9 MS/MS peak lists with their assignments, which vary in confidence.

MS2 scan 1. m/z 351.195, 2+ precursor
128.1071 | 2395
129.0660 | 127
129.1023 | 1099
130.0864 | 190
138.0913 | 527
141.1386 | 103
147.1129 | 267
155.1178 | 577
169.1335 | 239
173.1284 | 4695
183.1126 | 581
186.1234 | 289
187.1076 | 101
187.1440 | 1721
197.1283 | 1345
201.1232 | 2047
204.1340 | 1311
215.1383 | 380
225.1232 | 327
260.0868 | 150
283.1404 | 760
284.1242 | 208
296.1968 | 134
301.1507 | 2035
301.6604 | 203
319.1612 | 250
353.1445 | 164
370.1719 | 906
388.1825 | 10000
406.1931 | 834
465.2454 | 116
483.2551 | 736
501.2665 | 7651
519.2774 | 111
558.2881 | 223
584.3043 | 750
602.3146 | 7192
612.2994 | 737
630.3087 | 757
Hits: no peptide assigned
Measured neutral mass: 700.375 Da

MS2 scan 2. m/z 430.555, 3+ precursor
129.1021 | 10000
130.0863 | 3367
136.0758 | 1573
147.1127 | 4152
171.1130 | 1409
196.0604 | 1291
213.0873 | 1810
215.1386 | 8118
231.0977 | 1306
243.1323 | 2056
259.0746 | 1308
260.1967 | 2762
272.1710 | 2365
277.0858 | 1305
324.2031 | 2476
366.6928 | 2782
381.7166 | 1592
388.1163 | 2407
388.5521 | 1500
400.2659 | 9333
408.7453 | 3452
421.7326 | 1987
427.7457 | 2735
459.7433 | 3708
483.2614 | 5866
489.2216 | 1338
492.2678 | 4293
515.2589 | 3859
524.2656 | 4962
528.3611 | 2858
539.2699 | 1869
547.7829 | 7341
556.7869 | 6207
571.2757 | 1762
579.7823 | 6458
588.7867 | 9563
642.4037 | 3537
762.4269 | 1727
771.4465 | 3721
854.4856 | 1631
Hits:
#1 LEEM[+15.9949]ENKPRK	almost certain, 99%
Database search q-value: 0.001; Measured neutral mass: 1288.643 Da
Fragment assignments: 147.1127 y1, 400.2659 y3, 528.3611 y4, 642.4037 y5, 771.4465 y6, 459.7433 y7 2+, 524.2656 y8 2+, 588.7867 y9 2+, 243.1323 b2, 129.1021 y1-H2O, 130.0863 y1-NH3, 854.4856 y7-CH4SO, 427.7457 y7-CH4SO 2+, 492.2678 y8-CH4SO 2+, 515.2589 y8-H2O 2+, 556.7869 y9-CH4SO 2+, 579.7823 y9-H2O 2+, 215.1386 a2, 259.0746 int(EM[+15.9949]-H2O), 277.0858 int(EM[+15.9949])

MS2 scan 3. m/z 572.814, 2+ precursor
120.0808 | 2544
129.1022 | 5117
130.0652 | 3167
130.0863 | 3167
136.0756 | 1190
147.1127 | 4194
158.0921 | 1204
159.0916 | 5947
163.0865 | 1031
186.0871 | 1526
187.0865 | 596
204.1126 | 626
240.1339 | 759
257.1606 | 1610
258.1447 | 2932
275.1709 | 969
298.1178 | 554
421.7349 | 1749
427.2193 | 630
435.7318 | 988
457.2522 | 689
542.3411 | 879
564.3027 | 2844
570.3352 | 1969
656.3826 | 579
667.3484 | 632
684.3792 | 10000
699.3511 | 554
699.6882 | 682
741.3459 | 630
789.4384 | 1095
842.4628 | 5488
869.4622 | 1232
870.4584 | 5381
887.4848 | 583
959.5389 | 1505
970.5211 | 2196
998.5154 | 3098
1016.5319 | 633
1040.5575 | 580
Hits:
#1 AQRTINWQK	almost certain, 99%
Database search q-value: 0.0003; Measured neutral mass: 1143.613 Da
Fragment assignments: 147.1127 y1, 275.1709 y2, 457.2522 b4, 570.3352 b5, 684.3792 b6, 870.4584 b7, 435.7318 b7 2+, 998.5154 b8, 129.1022 y1-H2O, 130.0863 y1-NH3, 257.1606 y2-H2O, 258.1447 y2-NH3, 667.3484 b6-NH3, 427.2193 b7-NH3 2+, 542.3411 a5, 656.3826 a6, 842.4628 a7, 970.5211 a8, 564.3027 parent-NH3 2+, 159.0916 Imm-W

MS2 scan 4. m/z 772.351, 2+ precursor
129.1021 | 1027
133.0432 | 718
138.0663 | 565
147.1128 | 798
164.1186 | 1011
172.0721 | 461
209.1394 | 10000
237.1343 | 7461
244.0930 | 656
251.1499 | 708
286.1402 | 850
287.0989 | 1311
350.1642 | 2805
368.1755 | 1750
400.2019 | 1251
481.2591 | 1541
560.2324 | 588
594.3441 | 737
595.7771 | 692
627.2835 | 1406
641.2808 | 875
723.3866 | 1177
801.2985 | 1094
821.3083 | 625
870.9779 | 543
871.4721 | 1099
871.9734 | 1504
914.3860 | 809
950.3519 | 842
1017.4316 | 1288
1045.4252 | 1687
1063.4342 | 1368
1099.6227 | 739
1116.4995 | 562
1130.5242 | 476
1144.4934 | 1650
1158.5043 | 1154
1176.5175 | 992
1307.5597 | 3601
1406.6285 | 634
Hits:
#1 HVMILEC[+57.0215]TC[+57.0215]HIM	almost certain, 99%
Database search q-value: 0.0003; Measured neutral mass: 1542.687 Da
Fragment assignments: 400.2019 y3, 560.2324 y4, 821.3083 y6, 950.3519 y7, 1063.4342 y8, 1176.5175 y9, 1307.5597 y10, 1406.6285 y11, 237.1343 b2, 368.1755 b3, 481.2591 b4, 594.3441 b5, 723.3866 b6, 1144.4934 b9, 641.2808 b10 2+, 1045.4252 y8-H2O, 1158.5043 y9-H2O, 350.1642 b3-H2O, 209.1394 a2, 1116.4995 a9, 251.1499 int(HI), 133.0432 Imm-C(cam)

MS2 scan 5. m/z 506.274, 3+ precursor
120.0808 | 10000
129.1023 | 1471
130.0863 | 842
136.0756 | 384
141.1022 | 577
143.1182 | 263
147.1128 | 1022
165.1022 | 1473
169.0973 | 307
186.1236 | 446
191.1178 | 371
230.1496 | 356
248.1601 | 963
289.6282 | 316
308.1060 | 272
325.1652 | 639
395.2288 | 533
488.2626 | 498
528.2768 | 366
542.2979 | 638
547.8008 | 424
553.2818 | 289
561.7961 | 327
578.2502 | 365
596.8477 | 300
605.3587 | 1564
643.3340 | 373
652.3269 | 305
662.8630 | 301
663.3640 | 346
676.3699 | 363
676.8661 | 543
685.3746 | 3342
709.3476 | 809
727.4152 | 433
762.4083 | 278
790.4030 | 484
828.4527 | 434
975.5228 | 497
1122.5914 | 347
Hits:
#1 FC[+57.0215]NRVLK[+57.0215]FFTK	highly likely, 90%
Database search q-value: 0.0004; Measured neutral mass: 1515.800 Da
Fragment assignments: 147.1128 y1, 248.1601 y2, 395.2288 y3, 542.2979 y4, 727.4152 y5, 605.3587 y9 2+, 685.3746 y10 2+, 308.1060 b2, 578.2502 b4, 289.6282 b4 2+, 790.4030 b6, 975.5228 b7, 488.2626 b7 2+, 1122.5914 b8, 561.7961 b8 2+, 129.1023 y1-H2O, 130.0863 y1-NH3, 230.1496 y2-H2O, 596.8477 y9-NH3 2+, 676.3699 y10-H2O 2+, 676.8661 y10-NH3 2+, 553.2818 b8-NH3 2+, 762.4083 a6, 120.0808 Imm-F

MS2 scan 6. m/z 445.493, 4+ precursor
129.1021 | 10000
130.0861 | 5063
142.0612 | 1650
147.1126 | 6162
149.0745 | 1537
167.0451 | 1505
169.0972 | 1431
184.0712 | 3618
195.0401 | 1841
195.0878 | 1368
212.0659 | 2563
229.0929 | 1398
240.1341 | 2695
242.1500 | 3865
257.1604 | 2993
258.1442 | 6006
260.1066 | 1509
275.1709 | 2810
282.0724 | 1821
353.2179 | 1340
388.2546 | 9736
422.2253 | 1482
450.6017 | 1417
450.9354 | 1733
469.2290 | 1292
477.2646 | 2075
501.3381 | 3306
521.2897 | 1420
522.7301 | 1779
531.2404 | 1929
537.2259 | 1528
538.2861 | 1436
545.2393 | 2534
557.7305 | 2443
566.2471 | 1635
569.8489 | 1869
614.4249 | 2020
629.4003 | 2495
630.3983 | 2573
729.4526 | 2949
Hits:
#1 NNSNGH[+57.0215]QLKDLILQK	about even, 50%
#2 NNSNGHQLK[+57.0215]DLILQK	less likely, 15%
#3 [+57.0215]-NNSNGHQLKDLILQK	less likely, 10%
Localization is not certain.
Measured neutral mass: 1777.943 Da
Fragment assignments, assuming the first: 147.1126 y1, 275.1709 y2, 388.2546 y3, 501.3381 y4, 614.4249 y5, 729.4526 y6, 450.6017 y11 3+, 229.0929 b2, 129.1021 y1-H2O, 130.0861 y1-NH3, 257.1604 y2-H2O, 258.1442 y2-NH3, 212.0659 b2-NH3, 450.9354 y11 3+ iso1

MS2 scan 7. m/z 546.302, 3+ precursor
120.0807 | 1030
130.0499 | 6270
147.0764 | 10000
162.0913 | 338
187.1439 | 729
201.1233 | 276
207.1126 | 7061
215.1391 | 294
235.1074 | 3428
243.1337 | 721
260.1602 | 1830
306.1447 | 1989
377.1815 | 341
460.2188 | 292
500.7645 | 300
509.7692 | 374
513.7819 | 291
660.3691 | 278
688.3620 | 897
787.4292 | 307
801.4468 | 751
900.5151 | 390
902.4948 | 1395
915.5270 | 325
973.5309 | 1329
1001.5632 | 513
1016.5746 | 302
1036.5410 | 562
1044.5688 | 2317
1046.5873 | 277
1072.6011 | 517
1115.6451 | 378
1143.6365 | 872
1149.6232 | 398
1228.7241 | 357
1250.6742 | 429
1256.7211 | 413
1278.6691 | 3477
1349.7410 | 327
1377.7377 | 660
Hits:
#1 SFAATISRTTLEVLQ	almost certain, 99%
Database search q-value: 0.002; Measured neutral mass: 1635.884 Da
Fragment assignments: 147.0764 y1, 260.1602 y2, 1046.5873 y9, 235.1074 b2, 306.1447 b3, 377.1815 b4, 1036.5410 b10, 1149.6232 b11, 1278.6691 b12, 1377.7377 b13, 130.0499 y1-NH3, 243.1337 y2-NH3, 460.2188 b5-H2O, 509.7692 b10-H2O 2+, 207.1126 a2, 1250.6742 a12, 1349.7410 a13, 187.1439 int(TI-CO), 201.1233 int(IS), 215.1391 int(TI), 120.0807 Imm-F

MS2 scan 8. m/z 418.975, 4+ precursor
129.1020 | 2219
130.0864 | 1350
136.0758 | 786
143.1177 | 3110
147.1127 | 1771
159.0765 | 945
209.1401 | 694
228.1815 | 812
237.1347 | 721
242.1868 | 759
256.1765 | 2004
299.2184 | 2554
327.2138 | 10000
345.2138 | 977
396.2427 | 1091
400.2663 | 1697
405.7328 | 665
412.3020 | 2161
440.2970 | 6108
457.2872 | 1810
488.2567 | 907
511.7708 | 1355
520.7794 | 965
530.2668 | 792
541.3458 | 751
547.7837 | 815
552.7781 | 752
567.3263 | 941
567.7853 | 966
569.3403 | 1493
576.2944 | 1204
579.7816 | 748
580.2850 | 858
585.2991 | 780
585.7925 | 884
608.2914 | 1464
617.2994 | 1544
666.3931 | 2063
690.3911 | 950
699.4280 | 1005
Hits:
#1 RVALEEM[+15.9949]ENK[+57.0215]PRK	more likely than not, 65%
#2 RVALEEM[+15.9949]E[+57.0215]NKPRK	less likely, 5%
Localization is not certain.
Measured neutral mass: 1671.871 Da
Fragment assignments, assuming the first: 147.1127 y1, 400.2663 y3, 699.4280 y5, 488.2567 y7 2+, 552.7781 y8 2+, 617.2994 y9 2+, 256.1765 b2, 327.2138 b3, 440.2970 b4, 569.3403 b5, 129.1020 y1-H2O, 130.0864 y1-NH3, 405.7328 y6-H2O 2+, 520.7794 y8-CH4SO 2+, 585.2991 y9-CH4SO 2+, 608.2914 y9-H2O 2+, 228.1815 a2, 299.2184 a3, 412.3020 a4, 541.3458 a5

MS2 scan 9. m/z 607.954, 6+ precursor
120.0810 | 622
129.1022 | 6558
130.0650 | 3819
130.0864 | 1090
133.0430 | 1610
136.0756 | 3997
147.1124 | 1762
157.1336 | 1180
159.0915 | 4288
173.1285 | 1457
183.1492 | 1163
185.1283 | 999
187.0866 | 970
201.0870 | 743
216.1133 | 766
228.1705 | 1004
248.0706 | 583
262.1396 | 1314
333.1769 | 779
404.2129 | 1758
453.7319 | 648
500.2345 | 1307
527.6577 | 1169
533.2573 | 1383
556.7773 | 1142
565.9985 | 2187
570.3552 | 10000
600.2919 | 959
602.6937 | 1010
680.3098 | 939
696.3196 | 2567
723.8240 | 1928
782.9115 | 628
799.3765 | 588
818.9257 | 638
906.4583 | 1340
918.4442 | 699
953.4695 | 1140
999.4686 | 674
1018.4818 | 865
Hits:
#1 KVPTSNTEGGWSC[+57.0215]SLAEYIRHNDMPIYEAADK picked at isotope +3	highly likely, 85%
Measured neutral mass: 3641.680 Da (M+3 peak)
Fragment assignments: 147.1124 y1, 262.1396 y2, 333.1769 y3, 404.2129 y4, 533.2573 y5, 696.3196 y6, 906.4583 y8, 453.7319 y8 2+, 918.4442 y15 2+, 1018.4818 y17 2+, 799.3765 y20 3+, 228.1705 b2, 129.1022 y1-H2O, 130.0864 y1-NH3, 953.4695 b10-H2O, 133.0430 Imm-C(cam), 136.0756 Imm-Y, 159.0915 Imm-W

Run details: Protein cleavage by trypsin. Instrument: Orbitrap Exploris 480 (fragmentation by HCD).